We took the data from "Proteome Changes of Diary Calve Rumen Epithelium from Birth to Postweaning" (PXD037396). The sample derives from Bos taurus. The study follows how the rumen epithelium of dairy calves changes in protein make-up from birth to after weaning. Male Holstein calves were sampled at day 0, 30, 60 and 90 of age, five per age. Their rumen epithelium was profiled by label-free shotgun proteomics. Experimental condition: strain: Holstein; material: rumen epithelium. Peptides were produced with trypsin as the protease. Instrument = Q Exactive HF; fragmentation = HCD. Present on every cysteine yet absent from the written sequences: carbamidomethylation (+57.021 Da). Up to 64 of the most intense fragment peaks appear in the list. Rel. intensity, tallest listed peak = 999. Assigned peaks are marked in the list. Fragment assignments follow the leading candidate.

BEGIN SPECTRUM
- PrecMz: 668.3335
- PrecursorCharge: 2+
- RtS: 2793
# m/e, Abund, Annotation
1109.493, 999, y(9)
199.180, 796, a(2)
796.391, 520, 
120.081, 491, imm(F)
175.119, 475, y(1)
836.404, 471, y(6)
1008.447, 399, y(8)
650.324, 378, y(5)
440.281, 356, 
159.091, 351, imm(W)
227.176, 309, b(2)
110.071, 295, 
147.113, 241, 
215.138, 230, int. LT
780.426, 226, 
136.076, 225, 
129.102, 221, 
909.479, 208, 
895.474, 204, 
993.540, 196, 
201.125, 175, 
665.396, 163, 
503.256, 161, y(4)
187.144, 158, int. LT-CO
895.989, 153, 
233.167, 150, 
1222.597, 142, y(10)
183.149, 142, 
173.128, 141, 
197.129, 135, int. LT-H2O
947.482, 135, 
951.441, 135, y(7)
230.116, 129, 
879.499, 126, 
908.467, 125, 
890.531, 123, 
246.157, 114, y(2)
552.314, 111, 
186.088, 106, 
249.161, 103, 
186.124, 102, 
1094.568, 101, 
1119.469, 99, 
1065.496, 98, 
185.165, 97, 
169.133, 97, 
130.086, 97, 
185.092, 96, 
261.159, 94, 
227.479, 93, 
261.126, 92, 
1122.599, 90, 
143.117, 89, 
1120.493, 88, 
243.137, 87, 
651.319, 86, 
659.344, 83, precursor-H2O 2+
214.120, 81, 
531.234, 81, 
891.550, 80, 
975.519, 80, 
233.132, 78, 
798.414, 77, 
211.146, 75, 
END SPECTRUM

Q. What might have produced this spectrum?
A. ILTGDWFQEAR
Chance of being right: 99%

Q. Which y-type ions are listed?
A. y1, y2, y4, y5, y6, y7, y8, y9 and y10.